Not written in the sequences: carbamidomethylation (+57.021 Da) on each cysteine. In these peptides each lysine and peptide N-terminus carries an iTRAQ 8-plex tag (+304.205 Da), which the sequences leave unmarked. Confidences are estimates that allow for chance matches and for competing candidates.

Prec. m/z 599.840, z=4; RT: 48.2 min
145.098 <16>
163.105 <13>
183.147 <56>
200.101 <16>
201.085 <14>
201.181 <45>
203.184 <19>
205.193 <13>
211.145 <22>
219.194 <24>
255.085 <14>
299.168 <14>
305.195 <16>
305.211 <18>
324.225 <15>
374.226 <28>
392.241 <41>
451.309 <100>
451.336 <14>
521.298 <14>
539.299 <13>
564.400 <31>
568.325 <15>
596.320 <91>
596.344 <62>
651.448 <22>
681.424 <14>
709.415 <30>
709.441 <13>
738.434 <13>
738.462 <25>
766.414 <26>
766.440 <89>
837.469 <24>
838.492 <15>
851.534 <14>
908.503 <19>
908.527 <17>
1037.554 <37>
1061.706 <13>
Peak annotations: y1 +K = 451.309, y2 +I = 564.400, y3 +S = 651.448, y4 +S = 738.462, y5 +L = 851.534, y7 +PI = 1061.706, b1 +S = 392.241, b2 +F = 539.299, b3 +G = 596.344, b4 +L = 709.415, b5 +G = 766.440, b6 +A = 837.469, b7 +A = 908.503, b8 +E = 1037.554, b2-H2O = 521.298, a3 = 568.325, a4 = 681.424, a5 = 738.434, internal PI-CO = 183.147, internal AQ = 200.101, internal AE = 201.085, internal PI = 211.145, internal VAQ = 299.168, internal PIL = 324.225, intact tag = 305.211
Interpretation: SFGLGAAEVAQPILSSIK
Est. probability: 0.99
Modifications: only the fixed ones
Chemical formula: C95[13C]14H182N26[15N]2O31
Bonds covered: 14 of 17
Neutral mass: 2395.331 Da

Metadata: The sample was prepared from Arachis hypogaea. Conditions of this sample: run type: fraction series; material: shell; extract: high-pH reversed-phase peptide fraction; itraq channels: mixed treatment conditions. Proteins were digested with trypsin. Measured on TripleTOF 5600.